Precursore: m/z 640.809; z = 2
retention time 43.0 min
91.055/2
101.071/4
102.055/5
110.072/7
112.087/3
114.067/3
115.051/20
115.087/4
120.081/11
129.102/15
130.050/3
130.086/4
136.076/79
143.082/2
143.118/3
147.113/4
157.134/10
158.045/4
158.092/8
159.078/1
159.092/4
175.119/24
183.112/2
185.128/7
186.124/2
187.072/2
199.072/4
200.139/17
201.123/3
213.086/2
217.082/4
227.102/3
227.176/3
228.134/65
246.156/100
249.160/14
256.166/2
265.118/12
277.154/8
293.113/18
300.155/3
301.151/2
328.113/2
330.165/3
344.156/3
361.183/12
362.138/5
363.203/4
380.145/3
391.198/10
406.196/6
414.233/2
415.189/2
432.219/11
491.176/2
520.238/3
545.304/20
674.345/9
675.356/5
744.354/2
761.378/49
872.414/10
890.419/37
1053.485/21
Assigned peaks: 175.119 y1 +R | 246.156 y2 +A | 361.183 y3 +D | 432.219 y4 +A | 545.304 y5 +L | 674.345 y6 +E | 761.378 y7 +S | 890.419 y8 +E | 1053.485 y9 +Y | 115.051 b1 +(carb)-A | 228.134 b2 +L | 391.198 b3 +Y | 520.238 b4 +E | 158.092 y1-NH3 | 344.156 y3-NH3 | 415.189 y4-NH3 | 744.354 y7-NH3 | 872.414 y8-H2O | 200.139 a2 | 363.203 a3 | 157.134 LA-CO internal | 159.078 AD-CO internal | 185.128 LA internal | 187.072 AD internal | 199.072 ES-H2O internal | 217.082 ES internal | 249.160 LY-CO internal | 265.118 YE-CO internal | 277.154 LY internal | 293.113 YE internal | 300.155 LAD internal | 330.165 SEL internal | 380.145 YES internal | 406.196 LYE internal | 102.055 imm(E) | 112.087 imm(R-NH3) | 136.076 imm(Y)
Rank 1: (carb)-ALYESELADAR
Estimated probability: 0.99
Modified residues: carbamylation on the N-terminus
Chemical formula: C54H85N15O21
Intensity explained: 85%
Bond coverage: 10 of 10
Protein match: Lamin-B2 (LMNB2, Q03252)
Measured neutral mass: 1279.603 Da

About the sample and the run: This one is from Homo sapiens. Experimental condition: material: lung tissue; clinical group: lung squamous cell carcinoma tumor; method: label-free LC-MS/MS, Q Exactive, basic reversed-phase fractionation; fraction: bRPLC fraction 12. Proteolysis was carried out with trypsin. MS2 fragmentation method: HCD.